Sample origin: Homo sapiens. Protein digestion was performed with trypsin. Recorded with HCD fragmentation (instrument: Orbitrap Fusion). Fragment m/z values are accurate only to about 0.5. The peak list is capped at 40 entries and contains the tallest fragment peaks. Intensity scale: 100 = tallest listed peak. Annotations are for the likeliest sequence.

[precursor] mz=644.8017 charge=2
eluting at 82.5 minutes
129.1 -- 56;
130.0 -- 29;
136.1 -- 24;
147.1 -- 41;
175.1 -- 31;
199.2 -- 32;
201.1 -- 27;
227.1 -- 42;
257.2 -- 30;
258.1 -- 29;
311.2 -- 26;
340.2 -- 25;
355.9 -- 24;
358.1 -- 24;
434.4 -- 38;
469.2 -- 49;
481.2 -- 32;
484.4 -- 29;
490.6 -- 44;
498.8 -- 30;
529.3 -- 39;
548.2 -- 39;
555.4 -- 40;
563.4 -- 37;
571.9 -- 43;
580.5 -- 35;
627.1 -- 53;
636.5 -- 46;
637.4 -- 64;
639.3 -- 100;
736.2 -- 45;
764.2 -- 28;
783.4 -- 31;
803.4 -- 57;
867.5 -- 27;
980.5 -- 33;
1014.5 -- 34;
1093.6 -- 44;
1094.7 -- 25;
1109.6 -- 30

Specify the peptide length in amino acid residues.
11 residues.

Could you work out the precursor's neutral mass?
A neutral mass of 1287.589 Da follows from (m/z − 1.00728) × 2.

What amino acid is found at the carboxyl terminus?
Glutamine, i.e. Q.

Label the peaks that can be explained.
y1-H2O 129.1; y1 147.1; b2-NH3 227.1; y2-H2O 257.2; b4-NH3 469.2; b10²⁺ or y10-H2O²⁺ 571.9; b7 783.4; y7 803.4; b9 1014.5

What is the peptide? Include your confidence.
KDQNPAECKQQ
Match confidence: 0.98
Competing matches: none found